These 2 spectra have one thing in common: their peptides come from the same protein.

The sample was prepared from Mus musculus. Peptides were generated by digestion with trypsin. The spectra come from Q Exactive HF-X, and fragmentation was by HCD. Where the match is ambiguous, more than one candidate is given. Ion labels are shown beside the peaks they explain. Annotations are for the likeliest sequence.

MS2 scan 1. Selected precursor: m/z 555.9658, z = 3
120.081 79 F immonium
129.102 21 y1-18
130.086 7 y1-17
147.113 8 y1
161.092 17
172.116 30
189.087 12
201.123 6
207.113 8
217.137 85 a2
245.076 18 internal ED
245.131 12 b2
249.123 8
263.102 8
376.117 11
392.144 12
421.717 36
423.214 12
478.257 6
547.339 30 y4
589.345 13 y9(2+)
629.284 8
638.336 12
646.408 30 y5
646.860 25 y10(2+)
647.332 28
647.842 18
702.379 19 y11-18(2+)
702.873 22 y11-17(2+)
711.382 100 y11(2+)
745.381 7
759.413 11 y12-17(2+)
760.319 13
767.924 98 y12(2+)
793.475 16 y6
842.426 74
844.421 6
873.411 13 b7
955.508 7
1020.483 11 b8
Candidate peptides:
- MLEDRDLFVMRLK (0.99)

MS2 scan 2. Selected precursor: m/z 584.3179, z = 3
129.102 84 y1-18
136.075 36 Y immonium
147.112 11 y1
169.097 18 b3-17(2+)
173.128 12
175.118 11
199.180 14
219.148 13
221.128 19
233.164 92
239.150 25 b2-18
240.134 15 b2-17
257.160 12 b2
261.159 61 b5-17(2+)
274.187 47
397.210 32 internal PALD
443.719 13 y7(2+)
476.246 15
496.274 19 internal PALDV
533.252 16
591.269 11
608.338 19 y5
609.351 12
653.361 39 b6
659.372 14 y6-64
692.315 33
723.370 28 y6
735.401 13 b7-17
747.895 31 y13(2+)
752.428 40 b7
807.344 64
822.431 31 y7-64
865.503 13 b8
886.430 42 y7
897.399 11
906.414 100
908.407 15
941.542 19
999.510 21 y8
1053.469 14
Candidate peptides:
- KQPALDVLYDVM[Oxidation]KSK (0.99)

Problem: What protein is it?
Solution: Eukaryotic translation initiation factor 3 subunit A (Eif3a, P23116).

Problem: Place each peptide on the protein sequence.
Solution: KQPALDVLYDVMKSK (24-38), MLEDRDLFVMRLK (753-765).

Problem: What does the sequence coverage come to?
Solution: Of 1344 residues, they cover 28 (2%).